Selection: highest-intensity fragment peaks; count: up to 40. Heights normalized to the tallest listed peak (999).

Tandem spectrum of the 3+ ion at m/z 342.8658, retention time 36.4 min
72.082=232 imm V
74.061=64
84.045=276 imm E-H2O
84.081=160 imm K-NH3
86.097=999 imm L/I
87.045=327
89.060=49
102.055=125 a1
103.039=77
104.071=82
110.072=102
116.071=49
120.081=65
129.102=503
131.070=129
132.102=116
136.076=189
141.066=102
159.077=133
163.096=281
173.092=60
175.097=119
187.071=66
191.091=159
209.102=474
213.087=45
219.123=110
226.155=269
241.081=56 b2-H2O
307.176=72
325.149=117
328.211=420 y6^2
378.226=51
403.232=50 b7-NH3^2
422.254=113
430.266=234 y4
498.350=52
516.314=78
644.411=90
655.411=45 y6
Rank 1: EEIPKPKSV
Chance of being right: 90%
PTMs: none
Calculated mass: 1025.5757 Da
Precursor mass error: -0.1 ppm
Share of listed intensity explained: 39%
Cleavages seen: 2 of 8
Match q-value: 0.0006
Protein: Eukaryotic peptide chain release factor GTP-binding subunit ERF3A (GSPT1, P15170)
Taxon: Homo sapiens
Observed mass: 1025.576 Da
Order taken from the database: E1-I3, P4-K5, P6-V9

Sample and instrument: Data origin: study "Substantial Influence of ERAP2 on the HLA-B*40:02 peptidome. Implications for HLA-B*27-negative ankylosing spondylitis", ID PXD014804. The specimen is from Homo sapiens. Sample conditions: strain: HMy2.C1R transfected with HLA-B*40:02; material: B lymphoblastoid cells; extract: HLA class I-bound peptides (W6/32 immunoaffinity, acid elution). Proteolytic digestion was not part of the sample preparation. Note that the data were acquired on Q Exactive with HCD fragmentation.